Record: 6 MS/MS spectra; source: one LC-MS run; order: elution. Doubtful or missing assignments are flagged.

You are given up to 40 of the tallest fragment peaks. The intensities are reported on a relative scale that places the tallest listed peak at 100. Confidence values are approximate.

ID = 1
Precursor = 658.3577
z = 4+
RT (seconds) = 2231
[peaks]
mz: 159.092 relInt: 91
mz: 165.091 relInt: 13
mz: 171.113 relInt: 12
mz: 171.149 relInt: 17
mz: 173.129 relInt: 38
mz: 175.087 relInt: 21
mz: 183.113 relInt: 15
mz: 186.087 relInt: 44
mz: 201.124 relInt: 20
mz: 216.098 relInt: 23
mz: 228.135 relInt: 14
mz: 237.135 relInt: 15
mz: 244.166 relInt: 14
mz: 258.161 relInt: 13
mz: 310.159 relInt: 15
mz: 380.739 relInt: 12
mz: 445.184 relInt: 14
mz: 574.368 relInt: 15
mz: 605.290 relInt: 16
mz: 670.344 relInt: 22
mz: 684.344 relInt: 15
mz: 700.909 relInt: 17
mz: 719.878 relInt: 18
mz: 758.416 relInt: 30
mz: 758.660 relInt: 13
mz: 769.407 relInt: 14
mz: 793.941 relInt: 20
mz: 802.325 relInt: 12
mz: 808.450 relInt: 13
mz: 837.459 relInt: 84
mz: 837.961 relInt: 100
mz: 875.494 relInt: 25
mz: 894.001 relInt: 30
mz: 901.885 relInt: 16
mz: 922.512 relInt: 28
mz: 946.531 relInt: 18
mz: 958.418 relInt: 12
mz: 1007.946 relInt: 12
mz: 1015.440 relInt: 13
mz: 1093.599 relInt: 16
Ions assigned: 380.74 [y7²⁺] | 875.49 [y8 +N[+0.9840]] | 946.53 [y9 +A] | 1093.60 [y10 +F] | 171.11 [b2 +AV] | 670.34 [b12²⁺] | 719.88 [b13²⁺ +V] | 769.41 [b14²⁺ +V]
Candidates, best first:
- AVVDQRLHFESGVVFAN[+0.9840]GIRSISK 0.75

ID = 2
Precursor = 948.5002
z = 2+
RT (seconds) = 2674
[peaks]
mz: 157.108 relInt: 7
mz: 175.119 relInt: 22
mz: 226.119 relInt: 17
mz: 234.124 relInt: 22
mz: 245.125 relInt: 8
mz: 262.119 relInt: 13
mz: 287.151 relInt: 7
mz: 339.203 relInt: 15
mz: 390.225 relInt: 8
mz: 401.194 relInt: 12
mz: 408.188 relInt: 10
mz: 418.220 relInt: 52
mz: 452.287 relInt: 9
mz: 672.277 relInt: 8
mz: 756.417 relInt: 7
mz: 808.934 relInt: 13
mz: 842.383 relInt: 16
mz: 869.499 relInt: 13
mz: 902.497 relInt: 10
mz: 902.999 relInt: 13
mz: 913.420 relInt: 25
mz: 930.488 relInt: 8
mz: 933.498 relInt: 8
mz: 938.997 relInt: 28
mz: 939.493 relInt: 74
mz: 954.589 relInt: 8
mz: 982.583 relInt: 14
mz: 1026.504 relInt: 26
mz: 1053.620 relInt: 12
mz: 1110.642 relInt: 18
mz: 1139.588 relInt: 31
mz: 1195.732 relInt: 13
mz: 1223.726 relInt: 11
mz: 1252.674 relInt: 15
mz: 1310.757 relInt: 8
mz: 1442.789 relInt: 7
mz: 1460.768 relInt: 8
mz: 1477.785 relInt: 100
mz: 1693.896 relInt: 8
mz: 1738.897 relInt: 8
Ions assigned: 175.12 [y1 +R] | 672.28 [y5] | 842.38 [y7 +GI] | 913.42 [y8 +A] | 1026.50 [y9 +I] | 1139.59 [y10 +I] | 1252.67 [y11 +I] | 1477.79 [y13 +PQ] | 262.12 [b2 +NF] | 418.22 [b3 +R] | 756.42 [b6 +PQI] | 869.50 [b7 +I] | 982.58 [b8 +I] | 1053.62 [b9 +A] | 1110.64 [b10 +G] | 1223.73 [b11 +I] | 1310.76 [b12 +S] | 157.11 [y1-H2O] | 245.13 [y2-NH3] | 408.19 [y3-NH3] | 1460.77 [y13-NH3] | 808.93 [y14-NH3²⁺] | 401.19 [b3-NH3] | 234.12 [a2] | 390.23 [a3] | 954.59 [a8] | 1195.73 [a11] | 939.00 [precursor-H2O²⁺] | 939.49 [precursor-NH3²⁺] | 226.12 [int. PQ] | 339.20 [int. PQI] | 452.29 [int. PQII]
Candidates, best first:
- NFRPQIIIAGISC[+57.0215]YSR as its M+1 isotope 0.99
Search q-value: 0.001; Order not shown by the fragments: N1-F2, P4-Q5, C13-S15

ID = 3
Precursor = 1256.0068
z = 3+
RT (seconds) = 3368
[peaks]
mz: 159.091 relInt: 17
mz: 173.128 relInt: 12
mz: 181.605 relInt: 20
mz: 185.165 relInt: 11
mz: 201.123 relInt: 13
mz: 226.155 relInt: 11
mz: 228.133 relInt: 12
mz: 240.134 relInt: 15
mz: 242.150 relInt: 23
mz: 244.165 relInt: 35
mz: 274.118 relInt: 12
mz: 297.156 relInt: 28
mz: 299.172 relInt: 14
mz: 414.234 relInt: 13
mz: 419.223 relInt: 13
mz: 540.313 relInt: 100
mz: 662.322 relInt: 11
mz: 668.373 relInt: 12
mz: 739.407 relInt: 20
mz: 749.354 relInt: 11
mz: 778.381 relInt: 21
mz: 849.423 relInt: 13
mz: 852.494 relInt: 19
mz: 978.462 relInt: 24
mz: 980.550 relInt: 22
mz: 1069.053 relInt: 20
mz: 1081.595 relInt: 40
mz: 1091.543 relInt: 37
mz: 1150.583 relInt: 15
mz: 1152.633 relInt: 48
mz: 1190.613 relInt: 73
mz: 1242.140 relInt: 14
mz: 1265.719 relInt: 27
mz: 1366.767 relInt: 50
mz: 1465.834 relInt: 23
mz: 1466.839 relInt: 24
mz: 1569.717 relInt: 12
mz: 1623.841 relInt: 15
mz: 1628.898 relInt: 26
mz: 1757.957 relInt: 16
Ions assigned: 244.17 [y2 +PK] | 540.31 [y5 +PAQ] | 668.37 [y6 +Q] | 739.41 [y7 +A] | 852.49 [y8 +I] | 980.55 [y9 +Q] | 1081.60 [y10 +T] | 1152.63 [y11 +A] | 1265.72 [y12 +L] | 1366.77 [y13 +T] | 1465.83 [y14 +V] | 1628.90 [y15 +Y] | 228.13 [b3 +IGG] | 778.38 [b8] | 849.42 [b9 +A] | 978.46 [b10 +E] | 1091.54 [b11 +L] | 1190.61 [b12 +V] | 1623.84 [b16] | 1069.05 [b21²⁺] | 1150.58 [b22²⁺ +Y] | 226.16 [y2-H2O] | 1242.14 [b24-NH3²⁺] | 173.13 [int. VT-CO] | 201.12 [int. VT] | 242.15 [int. QL] | 297.16 [int. AQP] | 299.17 [int. VAQ] | 414.23 [int. LATQ] | 1466.84 [y14 iso1]
Candidates, best first:
- IGGDVAQHAELVKSAFGSQLQYVTLATQIAQPAQPK as its M+1 isotope 0.99
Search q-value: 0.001; Order not shown by the fragments: I1-G3, D4-H8, K13-F16, G17-Q21, P32-Q34, P35-K36

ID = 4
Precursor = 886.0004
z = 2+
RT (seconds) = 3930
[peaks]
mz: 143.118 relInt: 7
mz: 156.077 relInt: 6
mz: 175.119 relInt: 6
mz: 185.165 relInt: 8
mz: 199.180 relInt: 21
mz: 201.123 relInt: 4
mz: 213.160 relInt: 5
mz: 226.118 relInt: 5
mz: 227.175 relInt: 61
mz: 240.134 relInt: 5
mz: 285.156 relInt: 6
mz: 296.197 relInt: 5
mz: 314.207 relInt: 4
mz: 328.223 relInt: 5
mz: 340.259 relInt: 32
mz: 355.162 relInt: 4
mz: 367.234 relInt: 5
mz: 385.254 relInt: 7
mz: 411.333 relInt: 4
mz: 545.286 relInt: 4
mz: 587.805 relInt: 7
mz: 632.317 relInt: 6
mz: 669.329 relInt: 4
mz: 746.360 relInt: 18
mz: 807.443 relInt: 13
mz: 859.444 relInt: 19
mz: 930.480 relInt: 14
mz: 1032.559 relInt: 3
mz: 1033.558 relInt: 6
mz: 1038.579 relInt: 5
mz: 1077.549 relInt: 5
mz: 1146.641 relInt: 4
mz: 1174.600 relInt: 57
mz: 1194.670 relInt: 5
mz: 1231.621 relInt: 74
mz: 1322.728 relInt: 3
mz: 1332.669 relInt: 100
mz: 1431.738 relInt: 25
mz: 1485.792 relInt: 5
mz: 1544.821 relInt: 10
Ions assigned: 175.12 [y1 +R] | 385.25 [y3 +PL] | 545.29 [y4 +C[+57.0215]] | 632.32 [y5 +S] | 746.36 [y6 +N] | 859.44 [y7 +L] | 930.48 [y8 +A] | 1077.55 [y9 +F] | 1174.60 [y10 +P] | 587.81 [y10²⁺] | 1231.62 [y11 +G] | 1332.67 [y12 +T] | 1431.74 [y13 +V] | 1544.82 [y14 +L] | 227.18 [b2 +LL] | 340.26 [b3 +L] | 199.18 [a2] | 185.17 [int. LV-CO] | 201.12 [int. VT] | 213.16 [int. LV] | 296.20 [int. LVT-H2O] | 314.21 [int. LVT]
Candidates, best first:
- LLLVTGPFALNSC[+57.0215]PLR 0.99
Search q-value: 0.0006; Termini: one end was not made by the enzyme; Order not shown by the fragments: P14-L15

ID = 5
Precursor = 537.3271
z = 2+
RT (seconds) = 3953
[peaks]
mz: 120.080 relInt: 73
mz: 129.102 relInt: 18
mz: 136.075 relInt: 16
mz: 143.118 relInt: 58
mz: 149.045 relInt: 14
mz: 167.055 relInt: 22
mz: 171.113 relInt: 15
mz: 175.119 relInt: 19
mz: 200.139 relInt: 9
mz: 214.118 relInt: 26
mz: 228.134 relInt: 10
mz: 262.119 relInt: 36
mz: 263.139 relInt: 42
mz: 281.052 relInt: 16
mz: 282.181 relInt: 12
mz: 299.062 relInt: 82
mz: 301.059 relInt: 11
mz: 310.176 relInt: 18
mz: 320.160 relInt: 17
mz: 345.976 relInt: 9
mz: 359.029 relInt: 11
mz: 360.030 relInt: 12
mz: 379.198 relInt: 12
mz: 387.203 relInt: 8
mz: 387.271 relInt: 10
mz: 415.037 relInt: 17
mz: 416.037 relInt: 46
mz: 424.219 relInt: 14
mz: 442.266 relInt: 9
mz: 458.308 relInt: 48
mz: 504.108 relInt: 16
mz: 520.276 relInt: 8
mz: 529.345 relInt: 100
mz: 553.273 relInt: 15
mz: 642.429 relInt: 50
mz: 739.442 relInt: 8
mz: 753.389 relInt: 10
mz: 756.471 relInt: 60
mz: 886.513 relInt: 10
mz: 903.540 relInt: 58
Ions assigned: 175.12 [y1 +R] | 387.27 [y3 +VL] | 458.31 [y4 +A] | 529.35 [y5 +A] | 642.43 [y6 +L] | 756.47 [y7 +N] | 903.54 [y8 +F] | 171.11 [b2 +GI] | 739.44 [y7-NH3] | 886.51 [y8-NH3] | 143.12 [a2] | 200.14 [int. NL-CO] | 228.13 [int. NL] | 262.12 [int. FN] | 120.08 [immonium F]
Candidates, best first:
- GIFNLAAVLR 0.99
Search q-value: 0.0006; Termini: one end was not made by the enzyme; Order not shown by the fragments: G1-I2, V8-L9

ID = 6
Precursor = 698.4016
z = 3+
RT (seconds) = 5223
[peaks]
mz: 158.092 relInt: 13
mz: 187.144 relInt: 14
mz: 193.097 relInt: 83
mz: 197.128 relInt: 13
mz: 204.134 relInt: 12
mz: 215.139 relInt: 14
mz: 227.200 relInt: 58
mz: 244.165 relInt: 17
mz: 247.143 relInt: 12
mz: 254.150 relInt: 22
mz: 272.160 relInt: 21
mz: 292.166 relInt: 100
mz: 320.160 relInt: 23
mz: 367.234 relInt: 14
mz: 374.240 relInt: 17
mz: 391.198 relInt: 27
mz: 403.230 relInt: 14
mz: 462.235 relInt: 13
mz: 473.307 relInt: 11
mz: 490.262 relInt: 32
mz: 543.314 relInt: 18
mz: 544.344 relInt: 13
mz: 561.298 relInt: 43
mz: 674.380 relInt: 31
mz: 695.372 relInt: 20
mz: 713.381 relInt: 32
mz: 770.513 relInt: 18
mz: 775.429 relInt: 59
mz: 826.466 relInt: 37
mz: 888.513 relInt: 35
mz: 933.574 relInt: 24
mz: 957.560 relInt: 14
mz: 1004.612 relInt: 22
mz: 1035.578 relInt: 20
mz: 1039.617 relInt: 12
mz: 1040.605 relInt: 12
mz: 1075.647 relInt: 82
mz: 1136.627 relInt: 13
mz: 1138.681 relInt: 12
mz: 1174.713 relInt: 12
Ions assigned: 204.13 [y2 +GK] | 403.23 [y4 +AQ] | 490.26 [y5 +S] | 561.30 [y6 +A] | 674.38 [y7 +L] | 775.43 [y8 +T] | 888.51 [y9 +I] | 1035.58 [y10 +F] | 1136.63 [y11 +T] | 826.47 [y16²⁺] | 272.16 [b2 +[+57.0215]-IT] | 543.31 [b5 +LGT] | 957.56 [b9] | 254.15 [b2-H2O] | 367.23 [b3-H2O] | 713.38 [b7-H2O] | 1040.61 [b10-H2O] | 244.17 [a2] | 187.14 [int. TL-CO] | 197.13 [int. TL-H2O] | 215.14 [int. TL]
Candidates, best first:
- [+57.0215]-ITLGTSTLLTFITLASAQGK 0.65

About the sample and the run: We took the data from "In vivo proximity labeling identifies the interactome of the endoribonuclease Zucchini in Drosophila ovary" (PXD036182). Source organism: Drosophila melanogaster. Experimental condition: material: ovary; genotype: transgenic Zucchini-TurboID; treatment: bait: Zucchini-TurboID; extract: streptavidin-enriched biotinylated peptides. Digested with trypsin. MS instrument: Orbitrap Eclipse | fragmentation: HCD.